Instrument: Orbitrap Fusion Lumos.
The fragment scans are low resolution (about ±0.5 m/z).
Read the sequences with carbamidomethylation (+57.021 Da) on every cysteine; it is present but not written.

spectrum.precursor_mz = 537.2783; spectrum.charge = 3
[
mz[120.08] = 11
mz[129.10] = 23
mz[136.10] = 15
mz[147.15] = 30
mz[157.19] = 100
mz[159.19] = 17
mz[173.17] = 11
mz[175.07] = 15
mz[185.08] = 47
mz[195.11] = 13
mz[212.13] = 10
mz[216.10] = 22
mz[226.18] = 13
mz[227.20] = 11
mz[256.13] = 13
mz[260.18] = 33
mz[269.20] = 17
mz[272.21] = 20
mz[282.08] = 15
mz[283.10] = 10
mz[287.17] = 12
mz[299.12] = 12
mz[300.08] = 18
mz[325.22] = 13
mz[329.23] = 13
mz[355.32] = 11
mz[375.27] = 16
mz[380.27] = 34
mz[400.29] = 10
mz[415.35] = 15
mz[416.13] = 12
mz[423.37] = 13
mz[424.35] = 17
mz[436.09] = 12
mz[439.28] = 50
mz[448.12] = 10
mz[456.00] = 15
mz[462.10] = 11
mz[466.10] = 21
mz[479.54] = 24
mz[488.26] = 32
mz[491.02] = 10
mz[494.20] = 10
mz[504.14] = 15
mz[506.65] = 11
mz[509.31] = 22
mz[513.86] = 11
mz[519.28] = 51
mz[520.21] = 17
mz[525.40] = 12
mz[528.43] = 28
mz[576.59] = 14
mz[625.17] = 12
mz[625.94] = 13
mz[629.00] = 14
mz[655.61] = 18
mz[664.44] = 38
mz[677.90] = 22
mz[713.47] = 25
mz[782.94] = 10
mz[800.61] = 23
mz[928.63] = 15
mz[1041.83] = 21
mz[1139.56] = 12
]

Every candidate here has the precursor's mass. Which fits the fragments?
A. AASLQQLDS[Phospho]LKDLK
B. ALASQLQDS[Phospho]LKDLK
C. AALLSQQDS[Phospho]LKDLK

The peptide is ALASQLQDS[Phospho]LKDLK (B). Matching b and y ions: 6 for A, 10 for B and 8 for C.

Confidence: secure, 99%
Peaks accounted for:
147.15,y1
260.18,y2
375.27,y3
1139.56,y9
423.37,y10^3+
677.90,y11^2+
713.47,y12^2+
185.08,b2
256.13,b3
629.00,y11-H3PO4^2+
664.44,y12-H3PO4^2+
325.22,b4-H2O
157.19,a2
513.86,y8^2+ or y13^3+